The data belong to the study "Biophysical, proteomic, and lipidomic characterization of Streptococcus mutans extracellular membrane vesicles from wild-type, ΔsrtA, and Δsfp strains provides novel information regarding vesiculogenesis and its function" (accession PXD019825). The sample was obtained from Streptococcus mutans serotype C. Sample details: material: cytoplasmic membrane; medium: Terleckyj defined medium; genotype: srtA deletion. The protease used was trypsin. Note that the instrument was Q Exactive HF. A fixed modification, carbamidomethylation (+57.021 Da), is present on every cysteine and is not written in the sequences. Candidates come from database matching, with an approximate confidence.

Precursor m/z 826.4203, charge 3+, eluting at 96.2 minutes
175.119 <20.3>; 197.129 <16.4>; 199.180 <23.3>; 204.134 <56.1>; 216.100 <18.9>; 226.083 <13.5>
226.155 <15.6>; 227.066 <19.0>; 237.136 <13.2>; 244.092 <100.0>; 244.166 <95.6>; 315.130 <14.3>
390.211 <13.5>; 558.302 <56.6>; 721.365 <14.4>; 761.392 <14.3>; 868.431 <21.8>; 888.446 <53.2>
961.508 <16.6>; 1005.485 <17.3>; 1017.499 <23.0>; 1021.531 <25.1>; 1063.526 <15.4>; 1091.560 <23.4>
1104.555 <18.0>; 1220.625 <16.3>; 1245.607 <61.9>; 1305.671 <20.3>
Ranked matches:
- FRQDILDEIDKVHFYPAWGK [fairly confident]
Modifications: none
Chemical formula: C117H169N29O31
Monoisotopic mass: 2476.2539 Da
Mass error: -6.0 ppm
Intensity explained: 53%
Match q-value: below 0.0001
From protein: Isoleucine--tRNA ligase (ileS, Q8DVD3)
Species: Streptococcus mutans
Measured neutral mass: 2476.239 Da
Order not shown by the fragments: F1-D7, I9-D10, P16-A17, G19-K20
Peak labels:
- y2, 204.134
- y3, 390.211
- y5, 558.302
- y6, 721.365
- y7, 868.431
- y8, 1005.485
- y9, 1104.555
- b7, 888.446
- b8, 1017.499
- b10, 1245.607
- internal QD, 244.092